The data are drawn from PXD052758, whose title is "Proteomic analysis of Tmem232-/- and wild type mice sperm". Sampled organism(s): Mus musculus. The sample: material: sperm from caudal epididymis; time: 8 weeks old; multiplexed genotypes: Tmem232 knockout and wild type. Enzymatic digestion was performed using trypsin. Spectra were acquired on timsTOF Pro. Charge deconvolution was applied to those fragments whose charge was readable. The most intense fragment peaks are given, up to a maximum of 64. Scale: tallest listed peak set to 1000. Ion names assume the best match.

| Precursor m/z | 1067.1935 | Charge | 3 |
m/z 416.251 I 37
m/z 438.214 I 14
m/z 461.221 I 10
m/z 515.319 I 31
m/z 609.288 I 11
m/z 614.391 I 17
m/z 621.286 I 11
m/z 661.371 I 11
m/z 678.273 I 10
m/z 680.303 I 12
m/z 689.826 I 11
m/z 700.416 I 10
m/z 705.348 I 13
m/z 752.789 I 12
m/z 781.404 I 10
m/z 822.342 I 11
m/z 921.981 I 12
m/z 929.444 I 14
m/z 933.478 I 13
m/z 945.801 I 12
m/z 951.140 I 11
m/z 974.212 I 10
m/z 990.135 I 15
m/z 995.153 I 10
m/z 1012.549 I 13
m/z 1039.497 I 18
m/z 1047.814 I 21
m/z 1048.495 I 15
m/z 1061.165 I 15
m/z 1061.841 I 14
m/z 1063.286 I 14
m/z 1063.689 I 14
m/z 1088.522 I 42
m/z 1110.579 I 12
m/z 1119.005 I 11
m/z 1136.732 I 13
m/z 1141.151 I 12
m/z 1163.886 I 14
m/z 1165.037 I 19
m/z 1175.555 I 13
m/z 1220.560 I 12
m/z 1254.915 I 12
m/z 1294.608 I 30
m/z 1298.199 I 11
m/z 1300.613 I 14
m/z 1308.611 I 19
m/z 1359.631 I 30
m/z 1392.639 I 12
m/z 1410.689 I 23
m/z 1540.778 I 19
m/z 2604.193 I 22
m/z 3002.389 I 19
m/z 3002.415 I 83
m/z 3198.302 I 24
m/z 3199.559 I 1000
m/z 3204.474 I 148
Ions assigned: {"438.214": "y(8)^2", "1359.631": "y(13)", "680.303": "y(13)^2", "1088.522": "y(20)^2", "1392.639": "y(26)^2", "416.251": "b(3) +[Delta:H(2)C(2)]-YLI", "515.319": "b(4) +V", "614.391": "b(5) +V", "3199.559": "p"}
Putative peptide: [Delta:H(2)C(2)]-YLIVVTDGHPLEGYKEPC[Carbamidomethyl]GGLEDAVNEAK (prob. 35%)
Observed mass: 3198.559 Da